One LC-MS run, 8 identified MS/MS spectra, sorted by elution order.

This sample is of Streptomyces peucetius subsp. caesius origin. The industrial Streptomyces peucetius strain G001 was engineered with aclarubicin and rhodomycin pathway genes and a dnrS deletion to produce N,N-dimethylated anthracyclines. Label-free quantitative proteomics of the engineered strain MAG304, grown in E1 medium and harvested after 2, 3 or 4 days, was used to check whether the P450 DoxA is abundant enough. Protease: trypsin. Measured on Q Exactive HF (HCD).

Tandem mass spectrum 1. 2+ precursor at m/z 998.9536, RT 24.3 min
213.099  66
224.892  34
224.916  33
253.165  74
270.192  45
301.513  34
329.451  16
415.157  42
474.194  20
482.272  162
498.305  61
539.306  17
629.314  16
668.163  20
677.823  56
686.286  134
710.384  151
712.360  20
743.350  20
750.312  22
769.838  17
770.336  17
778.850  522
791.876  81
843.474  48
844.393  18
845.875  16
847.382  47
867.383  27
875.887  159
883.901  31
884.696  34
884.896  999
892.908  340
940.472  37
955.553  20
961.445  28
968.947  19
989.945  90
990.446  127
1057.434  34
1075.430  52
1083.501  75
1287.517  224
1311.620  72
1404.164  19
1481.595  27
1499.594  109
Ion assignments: y2 213.099 | y4 415.157 | y6 686.286 | y10 1057.434 | y12 1287.517 | y14 1499.594 | y14^2+ 750.312 | y16^2+ 884.896 | b4 498.305 | b6 710.384 | b8 940.472 | b12 1311.620 | b14^2+ 791.876 | b16^2+ 892.908 | b17^2+ 961.445 | y14-H2O 1481.595 | y16-H2O^2+ 875.887 | b16-H2O^2+ 883.901 | precursor-H2O^2+ 989.945 | precursor-NH3^2+ 990.446 | internal IR 270.192 | internal DRDS 474.194 | internal DIRP 482.272
Proposed peptide: IDIRPDTEQGADRDSDHG
How sure: 90%

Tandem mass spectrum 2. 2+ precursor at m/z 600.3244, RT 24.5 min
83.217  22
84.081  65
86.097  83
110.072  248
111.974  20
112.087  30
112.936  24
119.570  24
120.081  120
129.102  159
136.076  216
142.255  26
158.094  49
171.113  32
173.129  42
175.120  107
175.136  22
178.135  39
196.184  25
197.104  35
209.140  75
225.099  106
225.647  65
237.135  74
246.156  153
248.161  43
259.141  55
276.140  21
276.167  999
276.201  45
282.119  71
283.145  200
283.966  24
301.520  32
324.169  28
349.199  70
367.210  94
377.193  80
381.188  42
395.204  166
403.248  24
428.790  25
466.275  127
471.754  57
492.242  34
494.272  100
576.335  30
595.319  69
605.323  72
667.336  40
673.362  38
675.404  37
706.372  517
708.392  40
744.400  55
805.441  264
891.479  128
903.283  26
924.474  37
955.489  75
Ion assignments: y1 175.120 | y2 276.167 | y4 492.242 | y5 605.323 | y6 706.372 | y7 805.441 | y8^2+ 471.754 | b2 171.113 | b4 395.204 | b5 494.272 | b6 595.319 | b9 924.474 | y1-NH3 158.094 | y2-NH3 259.141 | b4-H2O 377.193 | a4 367.210 | a5 466.275 | internal SH-CO 197.104 | internal HV-CO 209.140 | internal SH 225.099 | internal HV 237.135 | internal GSH 282.119 | internal SHV 324.169 | internal GSHV 381.188 | imm(L/I) 86.097 | imm(H) 110.072 | imm(R-NH3) 112.087
Proposed peptide: LGSHVTITDTR
How sure: 99%

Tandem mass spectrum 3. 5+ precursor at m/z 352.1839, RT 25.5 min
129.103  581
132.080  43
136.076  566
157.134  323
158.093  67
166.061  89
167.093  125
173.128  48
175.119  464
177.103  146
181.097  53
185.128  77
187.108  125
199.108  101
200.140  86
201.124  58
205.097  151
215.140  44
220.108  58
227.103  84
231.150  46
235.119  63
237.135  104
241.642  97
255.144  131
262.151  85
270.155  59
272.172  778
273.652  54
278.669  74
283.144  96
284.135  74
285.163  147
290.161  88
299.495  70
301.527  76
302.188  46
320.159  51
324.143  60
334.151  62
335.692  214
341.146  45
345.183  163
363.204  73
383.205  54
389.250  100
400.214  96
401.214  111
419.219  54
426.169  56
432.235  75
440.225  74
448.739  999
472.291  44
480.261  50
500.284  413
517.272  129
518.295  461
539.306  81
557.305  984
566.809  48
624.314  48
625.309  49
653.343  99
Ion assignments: y1 175.119 | y4^2+ 278.669 | y5^2+ 335.692 | y6^2+ 400.214 | y7^2+ 448.739 | y7^3+ 299.495 | y8^2+ 517.272 | y8^3+ 345.183 | y9^2+ 566.809 | y10^2+ 624.314 | b2 200.140 | b3 363.204 | b5 625.309 | b8^3+ 320.159 | y1-NH3 158.093 | y4-NH3 539.306 | y4-NH3^2+ 270.155 | y5-NH3 653.343 | y7-NH3^2+ 440.225 | internal PEN 341.146 | internal YFD 426.169 | imm(Y) 136.076
Proposed peptide: AKYFDVHPENPQRR
How sure: 99%

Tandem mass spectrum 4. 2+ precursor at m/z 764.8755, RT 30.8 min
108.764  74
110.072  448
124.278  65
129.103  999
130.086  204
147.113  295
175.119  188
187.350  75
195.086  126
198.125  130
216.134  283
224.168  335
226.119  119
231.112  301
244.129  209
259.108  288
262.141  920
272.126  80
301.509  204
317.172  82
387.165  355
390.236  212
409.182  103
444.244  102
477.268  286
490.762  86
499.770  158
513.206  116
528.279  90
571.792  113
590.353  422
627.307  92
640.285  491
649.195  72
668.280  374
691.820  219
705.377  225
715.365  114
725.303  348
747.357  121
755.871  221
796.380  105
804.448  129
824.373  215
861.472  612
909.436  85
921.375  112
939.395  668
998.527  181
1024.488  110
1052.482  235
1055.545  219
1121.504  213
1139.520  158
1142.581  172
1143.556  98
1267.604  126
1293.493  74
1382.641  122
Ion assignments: y1 147.113 | y2 262.141 | y3 390.236 | y4 477.268 | y5 590.353 | y6 705.377 | y7 804.448 | y8 861.472 | y9 998.527 | y9^2+ 499.770 | y10 1055.545 | y10^2+ 528.279 | y11 1142.581 | y11^2+ 571.792 | b2 259.108 | b3 387.165 | b6 668.280 | b7 725.303 | b8 824.373 | b9 939.395 | b10 1052.482 | b11 1139.520 | b12 1267.604 | b13 1382.641 | b13^2+ 691.820 | y1-H2O 129.103 | y1-NH3 130.086 | y2-H2O 244.129 | y9-H2O^2+ 490.762 | y12-NH3^2+ 627.307 | b5-H2O 513.206 | b9-H2O 921.375 | b11-H2O 1121.504 | a2 231.112 | a6 640.285 | a8 796.380 | a10 1024.488 | precursor-H2O^2+ 755.871 | internal GH 195.086 | internal SK-H2O 198.125 | internal SK 216.134 | internal GVD 272.126 | internal HGVD 409.182 | internal DLSK 444.244 | imm(H) 110.072
Proposed peptide: [Gln->pyro-Glu]-QFQSGHGVDLSKDK
How sure: 99%

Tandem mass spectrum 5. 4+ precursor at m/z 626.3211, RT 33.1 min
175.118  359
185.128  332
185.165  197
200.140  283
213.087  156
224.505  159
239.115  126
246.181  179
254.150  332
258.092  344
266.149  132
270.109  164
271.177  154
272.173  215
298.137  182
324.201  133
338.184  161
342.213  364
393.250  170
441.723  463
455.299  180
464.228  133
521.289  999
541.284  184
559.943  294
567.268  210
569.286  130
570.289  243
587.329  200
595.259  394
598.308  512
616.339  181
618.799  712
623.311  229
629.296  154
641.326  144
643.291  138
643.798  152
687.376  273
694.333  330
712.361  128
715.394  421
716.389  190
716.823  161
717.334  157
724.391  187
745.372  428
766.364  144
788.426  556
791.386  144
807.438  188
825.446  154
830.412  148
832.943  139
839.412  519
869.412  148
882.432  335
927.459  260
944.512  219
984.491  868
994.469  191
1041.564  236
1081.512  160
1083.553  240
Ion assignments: y2 246.181 | y3 393.250 | y5 587.329 | y7 715.394 | y8 830.412 | y9 927.459 | y10 984.491 | y11 1083.553 | y16^2+ 839.412 | y16^3+ 559.943 | b2 185.128 | b5 455.299 | b8 724.391 | b9 825.446 | b9-H2O 807.438 | internal VGP 254.150 | internal PDG 270.109 | internal AAK 271.177 | internal VTH 338.184 | internal AAKA 342.213 | internal PC[Carbamidomethyl]VTHV 694.333
Proposed peptide: IAAKAPDGTPC[Carbamidomethyl]VTHVGPDGAGHFVK
How sure: 99%

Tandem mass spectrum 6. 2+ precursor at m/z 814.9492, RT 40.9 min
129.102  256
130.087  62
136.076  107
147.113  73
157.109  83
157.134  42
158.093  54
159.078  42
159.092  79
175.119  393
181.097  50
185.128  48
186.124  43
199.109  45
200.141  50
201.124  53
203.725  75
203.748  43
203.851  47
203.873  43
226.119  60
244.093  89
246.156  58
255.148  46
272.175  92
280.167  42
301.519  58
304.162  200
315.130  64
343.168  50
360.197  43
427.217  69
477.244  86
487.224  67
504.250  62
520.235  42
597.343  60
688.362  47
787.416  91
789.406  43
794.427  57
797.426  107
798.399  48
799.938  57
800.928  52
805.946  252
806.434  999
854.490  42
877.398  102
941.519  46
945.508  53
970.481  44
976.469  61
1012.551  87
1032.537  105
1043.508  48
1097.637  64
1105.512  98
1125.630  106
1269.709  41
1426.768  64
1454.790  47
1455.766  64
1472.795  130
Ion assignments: y1 175.119 | y2 246.156 | y3 360.197 | y5 504.250 | y7 688.362 | y10 945.508 | y11 1032.537 | y17 1472.795 | b7 597.343 | b10 854.490 | b11 941.519 | b12 1012.551 | b13 1125.630 | b15 1269.709 | b17 1454.790 | y1-H2O 157.109 | y1-NH3 158.093 | y3-NH3 343.168 | y5-NH3 487.224 | y17-NH3 1455.766 | a13 1097.637 | a17 1426.768 | precursor-H2O^2+ 805.946 | precursor-NH3^2+ 806.434 | internal AI-CO 157.134 | internal SA 159.078 | internal AI 185.128 | internal LS 201.124
Proposed peptide: RGGGGLVSGLSAIGSNAR
How sure: 99%

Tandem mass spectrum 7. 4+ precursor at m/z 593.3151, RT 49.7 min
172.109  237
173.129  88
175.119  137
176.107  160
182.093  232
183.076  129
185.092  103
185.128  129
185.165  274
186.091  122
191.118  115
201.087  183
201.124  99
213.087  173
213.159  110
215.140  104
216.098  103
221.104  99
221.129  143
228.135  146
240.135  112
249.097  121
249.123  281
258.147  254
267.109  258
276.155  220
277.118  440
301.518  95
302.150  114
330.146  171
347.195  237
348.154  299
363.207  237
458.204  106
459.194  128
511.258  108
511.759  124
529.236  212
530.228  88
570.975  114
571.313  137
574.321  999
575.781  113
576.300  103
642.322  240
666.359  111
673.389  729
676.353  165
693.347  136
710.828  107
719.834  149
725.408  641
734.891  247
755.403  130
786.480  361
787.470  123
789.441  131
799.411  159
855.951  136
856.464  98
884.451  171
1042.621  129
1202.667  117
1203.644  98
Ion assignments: y2 276.155 | y3 347.195 | y6 574.321 | y7 673.389 | y8 786.480 | y13 1202.667 | y14^2+ 666.359 | y15^2+ 734.891 | y16^2+ 799.411 | y17^2+ 855.951 | y17^3+ 570.975 | y2-H2O 258.147 | b2-H2O 182.093 | b2-NH3 183.076 | b3-NH3 330.146 | b4-H2O 458.204 | b4-NH3 459.194 | b5-H2O 529.236 | b5-NH3 530.228 | b6-H2O 642.322 | b7-H2O 755.403 | b8-H2O 884.451 | b9-H2O^2+ 511.258 | b9-NH3^2+ 511.759 | b10-H2O^2+ 575.781 | b14-H2O^2+ 719.834 | a2 172.109 | internal AL 185.128 | internal LV-CO 185.165 | internal EA 201.087 | internal LV 213.159 | internal GGL 228.135 | internal EH-H2O 249.097 | internal FE-CO 249.123 | internal EH 267.109 | internal FE 277.118 | internal AFE 348.154 | y17^3+ M+1 571.313
Proposed peptide: QAFEALLEHESGGSKLVGGLAEK
How sure: 90%

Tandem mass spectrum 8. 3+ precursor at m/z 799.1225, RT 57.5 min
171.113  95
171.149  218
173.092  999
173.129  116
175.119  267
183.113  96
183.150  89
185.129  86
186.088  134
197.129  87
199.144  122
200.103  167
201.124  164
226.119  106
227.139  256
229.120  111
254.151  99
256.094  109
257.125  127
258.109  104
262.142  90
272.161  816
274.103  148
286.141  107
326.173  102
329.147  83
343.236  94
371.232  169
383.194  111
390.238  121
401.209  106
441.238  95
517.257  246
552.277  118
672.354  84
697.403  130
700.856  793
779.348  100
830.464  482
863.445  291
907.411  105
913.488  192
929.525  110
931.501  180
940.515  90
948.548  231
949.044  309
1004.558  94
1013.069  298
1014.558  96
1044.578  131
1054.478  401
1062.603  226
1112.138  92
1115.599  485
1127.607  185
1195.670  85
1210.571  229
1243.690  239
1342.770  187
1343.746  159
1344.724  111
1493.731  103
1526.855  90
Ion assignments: y2 262.142 | y3 390.238 | y7 830.464 | y8 929.525 | y10 1115.599 | y11 1243.690 | y12 1342.770 | y18^2+ 948.548 | y19^2+ 1013.069 | y20^2+ 1062.603 | y21^2+ 1112.138 | b2 173.092 | b3 272.161 | b4 371.232 | b10 940.515 | y19-NH3^2+ 1004.558 | b3-H2O 254.151 | a4 343.236 | internal AV 171.113 | internal VV-CO 171.149 | internal LA 185.129 | internal VP 197.129 | internal VV 199.144 | internal AQ 200.103 | internal VE-CO 201.124 | internal VE 229.120 | internal VEG 286.141 | internal EVP 326.173 | internal GEVP 383.194 | internal PETL 441.238 | y18^2+ M+1 949.044
Proposed peptide: TAVVEGLAQAIVKGEVPETLKDK
How sure: 99%